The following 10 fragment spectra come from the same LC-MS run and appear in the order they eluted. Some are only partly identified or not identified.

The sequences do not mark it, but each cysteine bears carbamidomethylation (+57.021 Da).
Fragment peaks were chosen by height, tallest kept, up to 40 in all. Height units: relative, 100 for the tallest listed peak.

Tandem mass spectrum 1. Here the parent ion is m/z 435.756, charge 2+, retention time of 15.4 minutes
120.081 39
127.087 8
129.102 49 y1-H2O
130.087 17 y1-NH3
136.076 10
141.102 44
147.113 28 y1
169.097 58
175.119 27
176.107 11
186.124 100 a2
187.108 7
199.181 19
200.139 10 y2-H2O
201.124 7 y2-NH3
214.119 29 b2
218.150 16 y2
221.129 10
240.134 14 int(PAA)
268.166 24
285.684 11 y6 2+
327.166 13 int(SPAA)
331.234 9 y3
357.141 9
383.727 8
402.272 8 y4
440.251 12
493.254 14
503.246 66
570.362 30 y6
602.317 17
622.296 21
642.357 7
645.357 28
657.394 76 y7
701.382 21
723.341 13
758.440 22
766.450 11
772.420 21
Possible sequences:
#1 NVSPAALAK: 0.95
Intensity explained: 44%
Source protein: Copine-3 (Cpne3, A0A2B4SUY7)
Protein positions: 509-517

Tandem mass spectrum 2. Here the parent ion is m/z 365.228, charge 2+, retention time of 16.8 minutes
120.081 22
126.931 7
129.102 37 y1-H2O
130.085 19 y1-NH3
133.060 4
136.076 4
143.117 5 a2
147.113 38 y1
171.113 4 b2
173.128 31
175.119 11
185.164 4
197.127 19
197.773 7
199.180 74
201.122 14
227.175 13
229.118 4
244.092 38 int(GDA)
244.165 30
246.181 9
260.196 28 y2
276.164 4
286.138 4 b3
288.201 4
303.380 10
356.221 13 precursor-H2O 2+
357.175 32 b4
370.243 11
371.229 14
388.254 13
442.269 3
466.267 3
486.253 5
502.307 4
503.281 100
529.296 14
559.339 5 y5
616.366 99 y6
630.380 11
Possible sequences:
#1 LGDALLK: 0.55
#2 IGADIIK: 0.15
#3 IGADLLK: 0.15

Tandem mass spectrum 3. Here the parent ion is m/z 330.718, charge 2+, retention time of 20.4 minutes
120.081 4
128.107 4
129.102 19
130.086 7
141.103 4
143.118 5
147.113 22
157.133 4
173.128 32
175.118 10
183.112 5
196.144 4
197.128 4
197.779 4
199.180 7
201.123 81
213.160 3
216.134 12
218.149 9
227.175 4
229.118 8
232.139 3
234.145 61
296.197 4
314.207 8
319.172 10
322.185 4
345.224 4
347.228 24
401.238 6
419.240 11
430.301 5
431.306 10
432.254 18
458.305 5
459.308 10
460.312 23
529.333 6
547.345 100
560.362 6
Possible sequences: unknown

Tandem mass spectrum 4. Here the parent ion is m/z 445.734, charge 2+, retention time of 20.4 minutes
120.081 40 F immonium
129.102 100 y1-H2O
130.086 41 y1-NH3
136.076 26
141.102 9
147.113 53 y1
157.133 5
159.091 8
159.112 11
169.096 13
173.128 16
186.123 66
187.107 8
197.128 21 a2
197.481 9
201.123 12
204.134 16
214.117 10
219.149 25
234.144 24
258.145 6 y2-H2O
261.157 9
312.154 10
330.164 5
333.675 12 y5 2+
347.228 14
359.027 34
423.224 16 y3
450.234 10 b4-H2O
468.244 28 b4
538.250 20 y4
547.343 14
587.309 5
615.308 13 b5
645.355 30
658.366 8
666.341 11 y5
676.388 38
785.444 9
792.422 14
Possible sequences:
#1 (pyro)-QIKDFEK: 0.95
Intensity explained: 45%
Source protein: EF-hand domain-containing protein D2 (EFHD2, A0A2B4S5K1)
Protein positions: 44-50

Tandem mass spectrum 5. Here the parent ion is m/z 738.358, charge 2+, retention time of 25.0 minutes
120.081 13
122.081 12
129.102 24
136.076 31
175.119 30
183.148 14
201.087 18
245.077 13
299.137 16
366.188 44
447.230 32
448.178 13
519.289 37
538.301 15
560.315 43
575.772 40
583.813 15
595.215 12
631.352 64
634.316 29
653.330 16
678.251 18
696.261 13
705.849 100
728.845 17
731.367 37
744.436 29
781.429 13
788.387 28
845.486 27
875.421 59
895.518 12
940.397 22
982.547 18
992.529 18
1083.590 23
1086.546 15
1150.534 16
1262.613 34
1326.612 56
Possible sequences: unidentified

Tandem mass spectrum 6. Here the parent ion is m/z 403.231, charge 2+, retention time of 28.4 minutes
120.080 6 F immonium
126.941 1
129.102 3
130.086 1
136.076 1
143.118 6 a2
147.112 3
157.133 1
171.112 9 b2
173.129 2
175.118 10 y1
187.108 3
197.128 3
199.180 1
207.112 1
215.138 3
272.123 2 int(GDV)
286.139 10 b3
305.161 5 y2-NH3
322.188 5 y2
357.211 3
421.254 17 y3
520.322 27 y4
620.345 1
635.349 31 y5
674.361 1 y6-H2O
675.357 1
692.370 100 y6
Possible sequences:
#1 IGDVVFR: 0.98
Intensity explained: 89%
Source protein: Mitochondrial amidoxime reducing component 2 (Marc2, A0A2B4RA39)
Protein positions: 342-348

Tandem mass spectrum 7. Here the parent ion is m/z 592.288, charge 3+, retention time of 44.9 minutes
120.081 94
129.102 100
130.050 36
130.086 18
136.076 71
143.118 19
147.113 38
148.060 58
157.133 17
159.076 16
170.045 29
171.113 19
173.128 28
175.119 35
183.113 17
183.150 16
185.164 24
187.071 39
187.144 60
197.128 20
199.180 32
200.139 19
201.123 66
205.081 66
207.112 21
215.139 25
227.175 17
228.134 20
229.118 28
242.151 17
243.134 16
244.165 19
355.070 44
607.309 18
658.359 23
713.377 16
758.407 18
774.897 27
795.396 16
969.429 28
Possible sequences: no confident match

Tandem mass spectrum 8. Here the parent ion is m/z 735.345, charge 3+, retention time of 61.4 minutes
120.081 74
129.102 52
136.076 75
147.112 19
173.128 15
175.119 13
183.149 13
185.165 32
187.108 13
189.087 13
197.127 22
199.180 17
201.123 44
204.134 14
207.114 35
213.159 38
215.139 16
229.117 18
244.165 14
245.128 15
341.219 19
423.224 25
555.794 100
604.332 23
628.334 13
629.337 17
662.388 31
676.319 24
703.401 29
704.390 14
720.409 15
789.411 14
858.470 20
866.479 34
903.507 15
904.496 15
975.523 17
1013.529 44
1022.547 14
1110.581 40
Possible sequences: unidentified

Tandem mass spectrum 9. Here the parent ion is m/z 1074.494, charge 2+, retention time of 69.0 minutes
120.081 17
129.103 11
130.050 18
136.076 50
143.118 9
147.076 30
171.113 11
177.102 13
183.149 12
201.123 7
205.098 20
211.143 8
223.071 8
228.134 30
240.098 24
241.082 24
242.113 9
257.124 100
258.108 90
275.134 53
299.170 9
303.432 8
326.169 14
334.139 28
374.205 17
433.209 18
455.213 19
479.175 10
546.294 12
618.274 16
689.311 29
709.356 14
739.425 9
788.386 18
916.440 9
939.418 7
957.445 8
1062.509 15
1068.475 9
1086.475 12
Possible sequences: none found

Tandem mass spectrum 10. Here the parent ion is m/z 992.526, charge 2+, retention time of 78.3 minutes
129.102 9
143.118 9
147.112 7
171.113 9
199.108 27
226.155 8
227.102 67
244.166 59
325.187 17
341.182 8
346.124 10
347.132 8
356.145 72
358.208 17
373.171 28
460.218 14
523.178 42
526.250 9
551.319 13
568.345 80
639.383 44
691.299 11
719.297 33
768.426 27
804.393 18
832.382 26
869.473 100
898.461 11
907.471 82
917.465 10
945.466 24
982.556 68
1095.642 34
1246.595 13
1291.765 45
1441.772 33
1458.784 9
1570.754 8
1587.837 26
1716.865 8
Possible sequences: no peptide assigned

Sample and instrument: Species: Stylophora pistillata. Tissue lysed in 5% SDS buffer with grinding and sonication, reduced (DTT), alkylated (IAA), ethanol-precipitated, digested with trypsin, C18 SPE desalted; label-free LC-MS/MS on Q Exactive HF (P. damicornis) and Orbitrap Fusion Lumos. Recorded for this sample: material: whole body tissue; treatment: seawater pCO2 ~940 ppm; time: 62 days; medium: seawater at 28 C; method: Q Exactive HF, label-free. enzyme=trypsin. Fragment ions were generated by HCD.